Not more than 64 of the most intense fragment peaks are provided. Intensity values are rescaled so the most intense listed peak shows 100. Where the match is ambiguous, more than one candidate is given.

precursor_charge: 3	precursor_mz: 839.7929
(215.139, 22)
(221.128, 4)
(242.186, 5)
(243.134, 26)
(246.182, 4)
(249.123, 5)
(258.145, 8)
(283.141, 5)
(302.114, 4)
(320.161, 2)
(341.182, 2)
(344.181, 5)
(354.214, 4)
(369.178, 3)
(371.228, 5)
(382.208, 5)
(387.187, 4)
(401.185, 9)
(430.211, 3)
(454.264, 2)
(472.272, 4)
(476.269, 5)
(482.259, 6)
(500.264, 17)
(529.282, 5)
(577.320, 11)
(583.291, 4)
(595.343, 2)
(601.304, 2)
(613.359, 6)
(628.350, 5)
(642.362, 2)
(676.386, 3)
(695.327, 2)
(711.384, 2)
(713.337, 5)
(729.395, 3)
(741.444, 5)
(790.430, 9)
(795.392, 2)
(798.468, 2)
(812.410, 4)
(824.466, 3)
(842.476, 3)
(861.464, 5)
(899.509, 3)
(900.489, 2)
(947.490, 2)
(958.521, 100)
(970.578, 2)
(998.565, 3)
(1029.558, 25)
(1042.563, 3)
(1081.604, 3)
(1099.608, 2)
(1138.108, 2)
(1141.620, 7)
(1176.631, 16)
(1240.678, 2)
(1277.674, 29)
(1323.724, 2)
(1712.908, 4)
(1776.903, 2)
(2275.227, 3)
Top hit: IETGVLKPGM[Oxidation]VVTFAPANVTTEVK [95%]
Calculated monoisotopic mass: 2516.3560 Da; Cleavages seen: 17 of 23; Precursor neutral mass: 2516.357 Da
Ion assignments: 215.139: a2; 221.128: TF-CO internal; 242.186: LK internal; 243.134: b2; 246.182: y2; 249.123: TF internal; 258.145: TGV internal; 283.141: PAN internal; 302.114: PGM[Oxidation] internal; 320.161: TFA internal; 344.181: b3; 371.228: b7^2+; 382.208: PANV internal; 387.187: ETGV internal; 401.185: PGM[Oxidation]V internal; 430.211: KPGM[Oxidation] internal; 472.272: a5; 476.269: y4; 482.259: b5-H2O; 500.264: b5; 577.320: y5; 595.343: b6-H2O; 601.304: PGM[Oxidation]VVT internal; 613.359: b6; 676.386: y6; 729.395: y14-H2O^2+; 741.444: b7; 790.430: y7; 861.464: y8; 958.521: y9; 1029.558: y10; 1042.563: b10; 1138.108: y22^2+; 1141.620: b11; 1176.631: y11; 1240.678: b12; 1277.674: y12; 1323.724: b13-H2O; 1712.908: y17-CH4SO; 1776.903: y17; 2275.227: y22

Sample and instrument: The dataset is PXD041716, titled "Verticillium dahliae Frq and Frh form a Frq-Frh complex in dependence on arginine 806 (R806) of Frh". Species sampled: Verticillium dahliae JR2. Digestion enzyme: trypsin. Measurements were performed with Q Exactive HF as the instrument. Fragments with a clear isotope pattern were recalculated as singly charged ions.